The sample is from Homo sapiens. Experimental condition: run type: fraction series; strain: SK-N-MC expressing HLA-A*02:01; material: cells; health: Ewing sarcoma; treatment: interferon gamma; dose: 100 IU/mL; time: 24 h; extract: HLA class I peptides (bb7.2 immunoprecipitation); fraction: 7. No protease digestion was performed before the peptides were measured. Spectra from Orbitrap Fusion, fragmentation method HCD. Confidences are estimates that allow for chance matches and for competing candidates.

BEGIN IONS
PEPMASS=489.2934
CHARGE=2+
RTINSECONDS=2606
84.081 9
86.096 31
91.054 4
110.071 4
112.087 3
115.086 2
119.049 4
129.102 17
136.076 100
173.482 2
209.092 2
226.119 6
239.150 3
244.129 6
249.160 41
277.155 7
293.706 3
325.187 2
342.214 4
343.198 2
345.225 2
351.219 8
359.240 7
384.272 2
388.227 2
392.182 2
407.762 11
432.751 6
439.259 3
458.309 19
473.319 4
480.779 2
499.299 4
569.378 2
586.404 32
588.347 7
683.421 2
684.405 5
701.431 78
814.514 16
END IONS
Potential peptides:
1. YLDKVRAL, 0.99
PTMs: none | Molecular formula: C45H76N12O12 | Monoisotopic mass: 976.5706 Da | Precursor error: +1.7 ppm | Explained intensity: 86% | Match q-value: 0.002 | Order not fixed by the main ion series: A7-L8
Labelled peaks: [(84.081, "imm K-NH3"), (86.096, "imm L/I"), (112.087, "imm R-NH3"), (136.076, "imm Y"), (244.129, "DK internal"), (249.160, "a2"), (277.155, "b2"), (293.706, "y5 2+"), (342.214, "y3-NH3"), (343.198, "DKV internal"), (351.219, "y6 2+"), (359.240, "y3"), (384.272, "KVR internal"), (388.227, "b6 2+"), (392.182, "b3"), (407.762, "y7 2+"), (458.309, "y4"), (480.779, "precursor-NH3 2+"), (499.299, "DKVR internal"), (569.378, "y5-NH3"), (586.404, "y5"), (683.421, "y6-H2O"), (684.405, "y6-NH3"), (701.431, "y6"), (814.514, "y7")]